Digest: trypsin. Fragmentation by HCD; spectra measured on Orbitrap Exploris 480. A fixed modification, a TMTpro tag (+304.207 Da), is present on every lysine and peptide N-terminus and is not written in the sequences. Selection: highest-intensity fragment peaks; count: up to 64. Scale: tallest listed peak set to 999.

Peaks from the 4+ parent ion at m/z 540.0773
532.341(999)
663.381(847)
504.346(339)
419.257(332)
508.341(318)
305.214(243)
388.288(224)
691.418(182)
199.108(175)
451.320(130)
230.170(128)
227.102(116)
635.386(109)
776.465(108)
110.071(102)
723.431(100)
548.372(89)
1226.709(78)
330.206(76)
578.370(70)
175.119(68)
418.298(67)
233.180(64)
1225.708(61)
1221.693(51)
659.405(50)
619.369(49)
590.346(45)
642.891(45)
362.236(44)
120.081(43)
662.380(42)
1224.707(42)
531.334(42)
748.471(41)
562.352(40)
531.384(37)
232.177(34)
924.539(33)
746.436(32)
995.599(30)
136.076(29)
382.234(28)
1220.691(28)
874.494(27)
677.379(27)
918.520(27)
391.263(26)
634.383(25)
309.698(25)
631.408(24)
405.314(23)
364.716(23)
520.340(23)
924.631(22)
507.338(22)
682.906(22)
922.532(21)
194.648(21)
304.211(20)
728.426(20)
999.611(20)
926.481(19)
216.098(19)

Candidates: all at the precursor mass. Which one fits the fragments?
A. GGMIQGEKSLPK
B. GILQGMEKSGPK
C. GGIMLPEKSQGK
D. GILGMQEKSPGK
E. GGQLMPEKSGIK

Choice C, GGIMLPEKSQGK.

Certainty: 99%
Fragment annotation: 199.108 (internal-PE-CO) | 216.098 (internal-SQ) | 227.102 (internal-PE) | 305.214 (intact tag) | 362.236 (b(1)) | 391.263 (a(2)) | 419.257 (b(2)) | 451.320 (y(1)) | 504.346 (a(3)) | 508.341 (y(2)) | 520.340 (internal-KS) | 532.341 (b(3)) | 562.352 (internal-EK) | 578.370 (y(5)++) | 619.369 (y(3)-NH3) | 634.383 (y(6)-NH3++) | 635.386 (a(4)) | 642.891 (y(6)++) | 659.405 (internal-PEK) | 663.381 (b(4)) | 682.906 (y(7)-NH3++) | 691.418 (y(7)++) | 723.431 (y(4)) | 746.436 (internal-PEKS) | 748.471 (a(5)) | 776.465 (b(5)) | 874.494 (internal-PEKSQ)